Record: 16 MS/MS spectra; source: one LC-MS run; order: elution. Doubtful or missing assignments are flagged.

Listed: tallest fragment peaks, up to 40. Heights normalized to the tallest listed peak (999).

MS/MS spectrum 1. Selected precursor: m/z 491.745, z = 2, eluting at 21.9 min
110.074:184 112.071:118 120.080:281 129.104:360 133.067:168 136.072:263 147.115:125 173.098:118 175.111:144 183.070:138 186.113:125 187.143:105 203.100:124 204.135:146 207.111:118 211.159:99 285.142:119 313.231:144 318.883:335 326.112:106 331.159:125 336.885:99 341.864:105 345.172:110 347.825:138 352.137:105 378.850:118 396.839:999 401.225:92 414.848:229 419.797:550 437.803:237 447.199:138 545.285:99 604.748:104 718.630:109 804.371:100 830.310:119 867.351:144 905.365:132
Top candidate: LDSQSFTGK
Confidence: 40%
Close rivals: something unlisted (confidence 60%)
Explained peaks:
imm F: 120.080
y1-H2O: 129.104
y1: 147.115
y2: 204.135

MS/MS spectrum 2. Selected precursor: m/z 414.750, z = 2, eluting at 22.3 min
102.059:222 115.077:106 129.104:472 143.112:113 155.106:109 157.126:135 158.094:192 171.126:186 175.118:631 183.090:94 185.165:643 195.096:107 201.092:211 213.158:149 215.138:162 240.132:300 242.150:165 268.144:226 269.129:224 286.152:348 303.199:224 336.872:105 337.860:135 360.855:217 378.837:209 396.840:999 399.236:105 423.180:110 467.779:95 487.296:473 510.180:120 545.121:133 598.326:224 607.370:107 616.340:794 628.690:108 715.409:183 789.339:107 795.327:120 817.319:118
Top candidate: LVEAIQR
Confidence: 80%
Close rivals: something unlisted (confidence 20%)
Explained peaks:
y1-NH3: 158.094
y1: 175.118
a2: 185.165
b2: 213.158
y2-NH3: 286.152
y3-NH3: 399.236
y4: 487.296
y5-H2O: 598.326
y5: 616.340
y6: 715.409

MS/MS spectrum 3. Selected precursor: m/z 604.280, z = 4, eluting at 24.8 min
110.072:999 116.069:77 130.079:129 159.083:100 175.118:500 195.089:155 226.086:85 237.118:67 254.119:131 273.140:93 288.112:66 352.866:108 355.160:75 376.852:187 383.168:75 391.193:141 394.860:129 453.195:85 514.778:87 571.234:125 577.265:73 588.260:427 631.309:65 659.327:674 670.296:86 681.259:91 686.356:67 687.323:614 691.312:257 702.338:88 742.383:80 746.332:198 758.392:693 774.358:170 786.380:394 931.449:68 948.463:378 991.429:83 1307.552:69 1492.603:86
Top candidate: no peptide assigned

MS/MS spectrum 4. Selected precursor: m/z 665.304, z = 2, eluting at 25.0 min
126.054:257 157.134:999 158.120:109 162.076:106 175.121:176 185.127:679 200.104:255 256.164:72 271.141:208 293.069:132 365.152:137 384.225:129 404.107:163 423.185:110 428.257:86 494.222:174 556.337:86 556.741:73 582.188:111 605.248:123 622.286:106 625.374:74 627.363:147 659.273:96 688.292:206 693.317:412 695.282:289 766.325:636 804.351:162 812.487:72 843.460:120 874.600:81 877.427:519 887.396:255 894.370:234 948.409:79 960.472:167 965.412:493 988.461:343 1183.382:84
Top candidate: unidentified

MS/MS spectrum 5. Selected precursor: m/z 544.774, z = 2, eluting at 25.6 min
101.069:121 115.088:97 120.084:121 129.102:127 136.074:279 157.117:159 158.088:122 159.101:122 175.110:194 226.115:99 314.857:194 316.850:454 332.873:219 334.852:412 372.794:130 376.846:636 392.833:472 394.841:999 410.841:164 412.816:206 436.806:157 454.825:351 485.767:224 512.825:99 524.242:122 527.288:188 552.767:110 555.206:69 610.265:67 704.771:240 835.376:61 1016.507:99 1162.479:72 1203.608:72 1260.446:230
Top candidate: unknown

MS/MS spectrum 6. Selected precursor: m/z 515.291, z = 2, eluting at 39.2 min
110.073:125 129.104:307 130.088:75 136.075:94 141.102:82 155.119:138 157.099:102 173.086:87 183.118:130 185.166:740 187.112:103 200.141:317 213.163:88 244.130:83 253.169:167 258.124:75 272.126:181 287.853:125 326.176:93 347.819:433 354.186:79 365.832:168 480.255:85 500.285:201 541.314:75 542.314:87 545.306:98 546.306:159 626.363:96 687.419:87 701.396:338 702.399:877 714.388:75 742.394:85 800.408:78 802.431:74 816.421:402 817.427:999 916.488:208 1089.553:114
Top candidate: INTRLEQR
Confidence: 45%
Close rivals: LVDGVLRAEG as its M+1 isotope (confidence 25%); something unlisted (confidence 30%)
The evidence is split between these peptides.
Explained peaks for the leading candidate:
a2: 200.141
y4: 545.306
y5: 701.396
y7: 916.488

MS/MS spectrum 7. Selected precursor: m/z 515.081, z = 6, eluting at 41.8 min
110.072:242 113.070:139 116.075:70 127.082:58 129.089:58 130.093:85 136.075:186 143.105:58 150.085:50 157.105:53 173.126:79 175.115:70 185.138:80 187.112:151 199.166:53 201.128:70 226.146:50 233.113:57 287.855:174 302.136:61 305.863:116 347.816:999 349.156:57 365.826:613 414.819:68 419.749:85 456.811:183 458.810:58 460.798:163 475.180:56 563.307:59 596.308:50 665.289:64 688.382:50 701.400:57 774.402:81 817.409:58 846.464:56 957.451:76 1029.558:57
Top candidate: no confident match

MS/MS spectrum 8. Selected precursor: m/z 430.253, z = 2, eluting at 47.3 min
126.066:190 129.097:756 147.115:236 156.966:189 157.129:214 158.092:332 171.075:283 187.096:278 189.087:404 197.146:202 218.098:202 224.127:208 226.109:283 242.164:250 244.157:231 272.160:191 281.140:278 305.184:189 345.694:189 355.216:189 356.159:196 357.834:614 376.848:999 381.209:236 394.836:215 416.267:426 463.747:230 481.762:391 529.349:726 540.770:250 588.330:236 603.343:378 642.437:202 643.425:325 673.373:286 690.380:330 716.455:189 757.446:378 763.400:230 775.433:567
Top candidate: unknown

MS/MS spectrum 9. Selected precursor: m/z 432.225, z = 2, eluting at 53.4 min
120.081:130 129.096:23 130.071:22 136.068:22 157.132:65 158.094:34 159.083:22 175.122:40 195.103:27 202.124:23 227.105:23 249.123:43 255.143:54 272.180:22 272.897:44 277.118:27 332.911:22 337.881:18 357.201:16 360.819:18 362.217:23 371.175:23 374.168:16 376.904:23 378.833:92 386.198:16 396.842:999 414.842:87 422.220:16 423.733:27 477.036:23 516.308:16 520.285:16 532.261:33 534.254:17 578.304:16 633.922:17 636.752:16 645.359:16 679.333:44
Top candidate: AIFEMPR
Confidence: 50%
Close rivals: something unlisted (confidence 50%)
Explained peaks:
imm F: 120.081
a2: 157.132
y1-NH3: 158.094
y1: 175.122
y2-NH3: 255.143
y4: 532.261
y5: 679.333

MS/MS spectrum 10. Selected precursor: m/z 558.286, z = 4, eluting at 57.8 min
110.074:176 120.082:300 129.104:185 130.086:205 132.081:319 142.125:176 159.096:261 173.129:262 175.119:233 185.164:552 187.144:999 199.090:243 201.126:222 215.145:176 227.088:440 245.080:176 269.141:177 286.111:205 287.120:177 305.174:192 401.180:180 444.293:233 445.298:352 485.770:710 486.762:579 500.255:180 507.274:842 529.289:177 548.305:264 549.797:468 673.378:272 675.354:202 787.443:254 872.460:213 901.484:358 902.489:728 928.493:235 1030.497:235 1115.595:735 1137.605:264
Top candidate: TIEDSIVGM(+15.99)MPHNKLTAASAK
Confidence: 30%
Close rivals: something unlisted (confidence 70%)
Explained peaks:
imm H: 110.074
y1-H2O: 129.104
y1-NH3: 130.086
a2: 187.144
y2-NH3: 201.126
y6: 548.305

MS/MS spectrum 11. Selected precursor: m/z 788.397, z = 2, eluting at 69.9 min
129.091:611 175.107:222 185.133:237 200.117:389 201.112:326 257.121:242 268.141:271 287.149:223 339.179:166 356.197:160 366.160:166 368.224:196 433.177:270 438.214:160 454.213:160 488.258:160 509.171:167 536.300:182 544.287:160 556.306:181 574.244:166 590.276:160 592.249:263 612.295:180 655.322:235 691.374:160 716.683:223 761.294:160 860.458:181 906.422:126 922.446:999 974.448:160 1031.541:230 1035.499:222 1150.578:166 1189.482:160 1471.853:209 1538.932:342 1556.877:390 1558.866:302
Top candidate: AQGAVNIPMSEFVGR
Confidence: 30%
Close rivals: something unlisted (confidence 70%)
Explained peaks:
b3: 257.121
y8: 922.446

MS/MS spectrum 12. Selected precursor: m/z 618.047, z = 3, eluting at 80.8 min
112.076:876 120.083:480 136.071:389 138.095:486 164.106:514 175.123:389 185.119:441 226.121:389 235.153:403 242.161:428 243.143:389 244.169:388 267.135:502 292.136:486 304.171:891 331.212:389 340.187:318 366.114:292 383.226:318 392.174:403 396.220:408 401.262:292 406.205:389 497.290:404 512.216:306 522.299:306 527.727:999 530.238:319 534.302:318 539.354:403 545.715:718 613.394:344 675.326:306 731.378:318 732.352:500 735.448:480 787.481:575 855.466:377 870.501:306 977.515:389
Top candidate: not identified

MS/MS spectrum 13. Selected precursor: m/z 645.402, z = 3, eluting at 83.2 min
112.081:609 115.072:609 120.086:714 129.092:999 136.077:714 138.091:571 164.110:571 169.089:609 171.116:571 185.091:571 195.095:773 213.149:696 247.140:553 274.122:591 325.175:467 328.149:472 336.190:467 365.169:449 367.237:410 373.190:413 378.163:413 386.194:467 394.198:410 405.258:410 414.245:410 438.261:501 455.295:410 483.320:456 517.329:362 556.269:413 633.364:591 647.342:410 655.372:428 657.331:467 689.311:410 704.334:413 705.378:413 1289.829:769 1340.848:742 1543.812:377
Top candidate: no reliable match

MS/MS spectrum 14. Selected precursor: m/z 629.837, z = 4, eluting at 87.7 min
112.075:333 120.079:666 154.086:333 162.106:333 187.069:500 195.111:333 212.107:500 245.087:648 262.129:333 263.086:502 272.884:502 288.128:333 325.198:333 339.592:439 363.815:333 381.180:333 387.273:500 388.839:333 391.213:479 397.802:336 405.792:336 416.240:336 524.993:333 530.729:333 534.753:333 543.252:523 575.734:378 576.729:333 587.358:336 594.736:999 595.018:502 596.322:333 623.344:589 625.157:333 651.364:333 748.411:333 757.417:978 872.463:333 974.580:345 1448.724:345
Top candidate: no confident match

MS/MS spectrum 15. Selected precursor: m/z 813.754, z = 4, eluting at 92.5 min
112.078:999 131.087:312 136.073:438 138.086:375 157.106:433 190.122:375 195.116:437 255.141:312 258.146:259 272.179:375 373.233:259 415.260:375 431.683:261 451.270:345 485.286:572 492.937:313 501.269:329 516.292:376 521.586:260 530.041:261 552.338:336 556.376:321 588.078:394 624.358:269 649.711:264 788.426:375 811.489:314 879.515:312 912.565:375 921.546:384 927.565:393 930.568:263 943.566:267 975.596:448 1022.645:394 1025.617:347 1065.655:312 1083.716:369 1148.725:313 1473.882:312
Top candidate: none found

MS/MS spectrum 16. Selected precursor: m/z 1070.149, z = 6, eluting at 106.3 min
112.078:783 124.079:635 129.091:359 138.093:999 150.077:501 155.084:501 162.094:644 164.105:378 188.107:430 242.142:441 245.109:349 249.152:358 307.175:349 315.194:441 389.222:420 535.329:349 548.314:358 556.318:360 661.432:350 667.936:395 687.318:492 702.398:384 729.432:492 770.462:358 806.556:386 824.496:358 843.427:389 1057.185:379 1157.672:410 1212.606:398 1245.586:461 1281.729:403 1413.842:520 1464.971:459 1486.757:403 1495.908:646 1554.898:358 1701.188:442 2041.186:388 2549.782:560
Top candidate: no confident match

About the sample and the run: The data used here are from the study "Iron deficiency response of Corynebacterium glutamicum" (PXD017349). This sample is of Corynebacterium glutamicum ATCC 13032 origin. Experimental condition: strain: ATCC 13032; genotype: wild type; material: cells; medium: glucose minimal medium; time: late exponential phase; treatment: regular iron; dose: 36 µM iron. For digestion, trypsin was used. MS/MS acquired on TripleTOF 6600.